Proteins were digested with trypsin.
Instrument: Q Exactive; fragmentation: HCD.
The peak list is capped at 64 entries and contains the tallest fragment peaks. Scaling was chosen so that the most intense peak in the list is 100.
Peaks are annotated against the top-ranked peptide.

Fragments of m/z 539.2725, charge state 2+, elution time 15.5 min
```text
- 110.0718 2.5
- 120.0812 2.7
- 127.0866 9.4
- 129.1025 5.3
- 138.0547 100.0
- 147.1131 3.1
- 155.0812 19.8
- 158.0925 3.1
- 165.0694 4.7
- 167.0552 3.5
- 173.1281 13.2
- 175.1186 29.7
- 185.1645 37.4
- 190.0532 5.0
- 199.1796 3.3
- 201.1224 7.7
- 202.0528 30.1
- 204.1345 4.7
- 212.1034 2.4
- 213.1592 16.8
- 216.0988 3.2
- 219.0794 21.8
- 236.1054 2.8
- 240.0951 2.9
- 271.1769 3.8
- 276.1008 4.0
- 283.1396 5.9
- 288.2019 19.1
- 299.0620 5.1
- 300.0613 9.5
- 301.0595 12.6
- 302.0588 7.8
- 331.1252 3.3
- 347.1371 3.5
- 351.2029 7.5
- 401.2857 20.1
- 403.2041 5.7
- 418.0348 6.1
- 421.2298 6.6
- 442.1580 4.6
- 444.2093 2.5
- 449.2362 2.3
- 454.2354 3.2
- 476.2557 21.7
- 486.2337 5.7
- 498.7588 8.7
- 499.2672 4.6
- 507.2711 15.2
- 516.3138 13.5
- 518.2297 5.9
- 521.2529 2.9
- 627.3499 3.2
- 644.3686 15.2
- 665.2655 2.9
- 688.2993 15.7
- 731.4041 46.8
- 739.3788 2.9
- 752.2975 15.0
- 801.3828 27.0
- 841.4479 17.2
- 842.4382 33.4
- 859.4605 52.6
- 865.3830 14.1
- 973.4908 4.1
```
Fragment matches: 175.1186 = y1 +R, 288.2019 = y2 +I, 401.2857 = y3 +I, 516.3138 = y4 +D, 644.3686 = y5 +Q, 731.4041 = y6 +S, 859.4605 = y7 +Q, 219.0794 = b2 +AM(+15.99), 347.1371 = b3 +Q, 158.0925 = y1-NH3, 271.1769 = y2-NH3, 627.3499 = y5-NH3, 841.4479 = y7-H2O, 842.4382 = y7-NH3, 421.2298 = y7-H2O++, 155.0812 = b2-CH4SO, 283.1396 = b3-CH4SO, 507.2711 = parent-CH4SO++, 331.1252 = SQD internal, 444.2093 = SQDI internal
Best candidate: AM(+15.99)QSQDIIR
Reliability: very high, 99%
Theoretical neutral mass: 1076.5284 Da | Bond coverage: 7 of 8 | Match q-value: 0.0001 | Observed mass: 1076.530 Da